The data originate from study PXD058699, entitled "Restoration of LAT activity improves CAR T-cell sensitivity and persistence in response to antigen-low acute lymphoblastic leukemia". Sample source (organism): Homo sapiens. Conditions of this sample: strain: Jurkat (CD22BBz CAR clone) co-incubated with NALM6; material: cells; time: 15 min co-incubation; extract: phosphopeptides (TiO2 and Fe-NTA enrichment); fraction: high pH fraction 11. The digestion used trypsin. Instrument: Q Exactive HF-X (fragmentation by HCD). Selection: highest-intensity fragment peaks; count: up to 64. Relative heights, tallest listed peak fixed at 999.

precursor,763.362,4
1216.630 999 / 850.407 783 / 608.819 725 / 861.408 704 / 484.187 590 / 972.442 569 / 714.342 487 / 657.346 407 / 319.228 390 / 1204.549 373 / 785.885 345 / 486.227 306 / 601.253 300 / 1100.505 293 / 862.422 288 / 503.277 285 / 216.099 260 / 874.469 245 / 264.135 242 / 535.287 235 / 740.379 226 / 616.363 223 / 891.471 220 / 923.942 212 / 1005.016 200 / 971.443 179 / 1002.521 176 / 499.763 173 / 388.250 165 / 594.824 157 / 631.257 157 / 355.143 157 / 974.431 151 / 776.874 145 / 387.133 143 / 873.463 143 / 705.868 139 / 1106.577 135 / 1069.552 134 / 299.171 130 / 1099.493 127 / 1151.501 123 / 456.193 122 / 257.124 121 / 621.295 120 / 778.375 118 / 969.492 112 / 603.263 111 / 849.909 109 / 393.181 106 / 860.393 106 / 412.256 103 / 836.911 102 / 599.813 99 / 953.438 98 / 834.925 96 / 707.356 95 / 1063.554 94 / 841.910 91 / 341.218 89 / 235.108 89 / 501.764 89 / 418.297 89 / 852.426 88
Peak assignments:
- y3, 319.228
- y4, 486.227
- y5, 601.253
- y6, 714.342
- y7, 861.408
- y10, 1204.549
- b9^2+, 499.763
- b10, 1069.552
- b10^2+, 535.287
- b11, 1216.630
- b11^2+, 608.819
- b12^2+, 657.346
- b13^2+, 705.868
- b14^2+, 785.885
- b15^2+, 850.407
- b16^2+, 923.942
- y4-H3PO4, 388.250
- y4-NH3^2+, 235.108
- y5-H3PO4, 503.277
- y6-H3PO4, 616.363
- y8-H2O, 971.443
- y8-NH3, 972.442
- y9-NH3, 1100.505
- y10-H3PO4, 1106.577
- b11-H2O^2+, 599.813
- b14-H2O^2+, 776.874
- int NT, 216.099
- int QQ, 257.124
- int PPC[Carbamidomethyl], 355.143
- int PC[Carbamidomethyl]E, 387.133
- int PPC[Carbamidomethyl]E, 484.187
- int PPC[Carbamidomethyl]EF, 631.257
Candidate peptides:
1. DK[Label:2H(4)]ENTGVLHAFPPC[Carbamidomethyl]EFSQQFLDS[Phospho]PAK[Label:2H(4)] [0.99]
Formula: C132H189[2H]8N34O45PS
Calculated monoisotopic mass: 3049.4133 Da
Explained intensity: 70%
Bond coverage: 13 of 25
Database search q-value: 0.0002
Protein match: RNA-binding protein 15 (RBM15, Q96T37)
Position in protein: 913-938
Species: Homo sapiens
Order taken from the database: D1-H9, S17-Q19, P24-K26